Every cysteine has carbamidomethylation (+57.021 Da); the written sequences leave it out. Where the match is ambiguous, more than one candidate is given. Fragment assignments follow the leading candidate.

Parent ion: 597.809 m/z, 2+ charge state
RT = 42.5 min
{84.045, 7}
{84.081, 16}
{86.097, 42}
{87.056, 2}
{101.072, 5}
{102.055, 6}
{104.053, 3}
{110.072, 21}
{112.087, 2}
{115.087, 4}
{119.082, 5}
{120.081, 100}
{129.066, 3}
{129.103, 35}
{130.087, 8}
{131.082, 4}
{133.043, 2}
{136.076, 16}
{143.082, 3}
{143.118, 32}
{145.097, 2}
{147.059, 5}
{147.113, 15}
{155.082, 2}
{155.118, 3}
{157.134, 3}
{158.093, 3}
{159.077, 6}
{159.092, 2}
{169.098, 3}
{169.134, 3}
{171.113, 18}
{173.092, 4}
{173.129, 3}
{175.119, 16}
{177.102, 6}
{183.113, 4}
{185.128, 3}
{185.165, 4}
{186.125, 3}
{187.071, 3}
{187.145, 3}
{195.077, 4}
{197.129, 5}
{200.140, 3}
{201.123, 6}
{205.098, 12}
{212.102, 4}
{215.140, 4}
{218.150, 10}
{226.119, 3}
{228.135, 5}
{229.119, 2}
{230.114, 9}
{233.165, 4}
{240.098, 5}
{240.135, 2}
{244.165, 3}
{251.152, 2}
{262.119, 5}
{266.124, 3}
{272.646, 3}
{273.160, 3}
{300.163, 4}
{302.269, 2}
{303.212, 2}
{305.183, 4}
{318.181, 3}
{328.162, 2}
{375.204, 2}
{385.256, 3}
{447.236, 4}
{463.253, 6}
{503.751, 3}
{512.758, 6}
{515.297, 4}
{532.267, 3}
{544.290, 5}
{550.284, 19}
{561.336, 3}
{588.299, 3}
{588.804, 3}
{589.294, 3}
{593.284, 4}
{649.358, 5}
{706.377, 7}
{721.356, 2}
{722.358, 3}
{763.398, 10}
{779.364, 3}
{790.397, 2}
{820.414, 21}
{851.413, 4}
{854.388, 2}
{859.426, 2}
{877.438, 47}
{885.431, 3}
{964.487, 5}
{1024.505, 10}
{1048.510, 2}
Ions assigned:
147.113  y1 +K
218.150  y2 +A
305.183  y3 +S
463.253  y5 +GT
550.284  y6 +S
649.358  y7 +V
706.377  y8 +G
763.398  y9 +G
820.414  y10 +G
877.438  y11 +G
1024.505  y12 +F
512.758  y12^2
171.113  b2 +GL
318.181  b3 +F
375.204  b4 +G
1048.510  b13
129.103  y1-18
130.087  y1-17
200.140  y2-18
201.123  y2-17
532.267  y6-18
859.426  y11-18
503.751  y12-18^2
143.118  a2
588.804  precursor-18^2
589.294  precursor-17^2
131.082  internal GT-28
159.077  internal GT
177.102  internal FG-28
205.098  internal FG
262.119  internal FGG
84.081  immonium K-17
86.097  immonium L/I
120.081  immonium F
Peptide: GLFGGGGVSGTSAK
Chance of being right: 0.99
Molecular formula: C51H83N15O18 | Calculated monoisotopic mass: 1193.6041 Da | Cleavages seen: 11 of 13 | Precursor neutral mass: 1193.603 Da | Peptide ends: one end was not made by the enzyme

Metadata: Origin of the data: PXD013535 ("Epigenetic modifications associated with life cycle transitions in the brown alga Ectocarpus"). The biological source of the sample is Ectocarpus siliculosus. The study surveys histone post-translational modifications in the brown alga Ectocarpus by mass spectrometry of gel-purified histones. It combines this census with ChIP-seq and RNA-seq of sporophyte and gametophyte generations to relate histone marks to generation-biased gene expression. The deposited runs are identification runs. Sample details: strain: Ec32; material: histones from isolated nuclei; extract: acid-extracted histones, SDS-PAGE gel band, protease digest. Peptides were produced with trypsin as the protease. Instrument used: Q Exactive HF-X. Fragmentation used: HCD.